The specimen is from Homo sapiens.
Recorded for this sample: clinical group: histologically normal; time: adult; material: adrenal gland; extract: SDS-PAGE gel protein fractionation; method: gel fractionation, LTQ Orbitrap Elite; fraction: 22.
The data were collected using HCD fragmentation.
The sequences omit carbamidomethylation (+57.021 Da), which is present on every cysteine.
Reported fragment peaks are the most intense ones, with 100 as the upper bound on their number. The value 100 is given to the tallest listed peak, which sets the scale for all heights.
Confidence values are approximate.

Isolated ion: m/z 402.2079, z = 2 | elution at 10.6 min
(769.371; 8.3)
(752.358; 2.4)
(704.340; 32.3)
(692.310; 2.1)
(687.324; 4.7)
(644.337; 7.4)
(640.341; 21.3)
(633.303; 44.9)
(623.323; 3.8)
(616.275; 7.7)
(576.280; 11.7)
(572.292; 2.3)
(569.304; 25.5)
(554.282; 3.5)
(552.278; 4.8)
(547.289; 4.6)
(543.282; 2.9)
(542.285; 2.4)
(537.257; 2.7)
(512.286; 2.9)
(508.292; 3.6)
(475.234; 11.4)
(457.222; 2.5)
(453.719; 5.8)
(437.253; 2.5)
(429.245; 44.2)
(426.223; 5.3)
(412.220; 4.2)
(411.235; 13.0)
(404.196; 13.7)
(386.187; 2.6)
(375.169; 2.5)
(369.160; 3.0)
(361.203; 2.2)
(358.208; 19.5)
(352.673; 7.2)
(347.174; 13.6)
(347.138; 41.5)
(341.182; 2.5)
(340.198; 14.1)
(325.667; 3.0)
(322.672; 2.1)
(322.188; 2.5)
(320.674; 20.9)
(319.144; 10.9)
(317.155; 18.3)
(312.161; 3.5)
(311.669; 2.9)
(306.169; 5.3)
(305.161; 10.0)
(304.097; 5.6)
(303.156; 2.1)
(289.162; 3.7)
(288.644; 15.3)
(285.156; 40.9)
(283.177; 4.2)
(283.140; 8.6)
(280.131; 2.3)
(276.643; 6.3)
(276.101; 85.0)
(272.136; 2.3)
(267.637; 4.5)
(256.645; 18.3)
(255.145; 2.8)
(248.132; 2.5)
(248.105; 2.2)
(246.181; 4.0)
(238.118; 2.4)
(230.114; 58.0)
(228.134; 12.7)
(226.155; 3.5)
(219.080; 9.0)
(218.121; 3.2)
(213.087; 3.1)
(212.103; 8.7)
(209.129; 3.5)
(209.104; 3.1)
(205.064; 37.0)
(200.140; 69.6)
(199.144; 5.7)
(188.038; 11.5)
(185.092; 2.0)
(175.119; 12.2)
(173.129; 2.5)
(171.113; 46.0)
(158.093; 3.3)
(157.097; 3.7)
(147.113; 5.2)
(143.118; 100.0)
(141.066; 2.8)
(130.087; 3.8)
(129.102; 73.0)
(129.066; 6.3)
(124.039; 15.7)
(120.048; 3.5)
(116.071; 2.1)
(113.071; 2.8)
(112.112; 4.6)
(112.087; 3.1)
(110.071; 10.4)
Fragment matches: int(AG) = 129.066 | a_2 = 143.118 | b_2 = 171.113 | a_3 = 200.140 | int(GM[Oxidation]) = 205.064 | y_2-H2O = 212.103 | y_2-NH3 = 213.087 | int(M[Oxidation]A) = 219.080 | int(KP) = 226.155 | b_3 = 228.134 | y_2 = 230.114 | y_5-CH4SO^2 = 256.645 | int(AGM[Oxidation]) = 276.101 | y_5-NH3^2 = 280.131 | y_6-CH4SO^2 = 285.156 | y_5^2 = 288.644 | y_6^2 = 317.155 | y_7-CH4SO^2 = 320.674 | y_3-H2O = 340.198 | y_3-NH3 = 341.182 | int(AGM[Oxidation]A) = 347.138 | a_4 = 347.174 | y_7^2 = 352.673 | y_3 = 358.208 | b_4 = 375.169 | int(GM[Oxidation]AK) = 404.196 | y_4-H2O = 411.235 | y_4-NH3 = 412.220 | y_4 = 429.245 | y_5-CH4SO = 512.286 | y_6-CH4SO = 569.304 | y_5 = 576.280 | y_6-NH3 = 616.275 | y_6 = 633.303 | y_7-CH4SO = 640.341 | y_7 = 704.340
Rank 1: VAGM[Oxidation]AKPN
Assignment confidence: 99%
Precursor error: +0.7 ppm | Explained intensity: 71% | Bond coverage: 6 of 7 | Protein's organism: Homo sapiens | Neutral mass: 802.401 Da | Order not shown by the fragments: P7-N8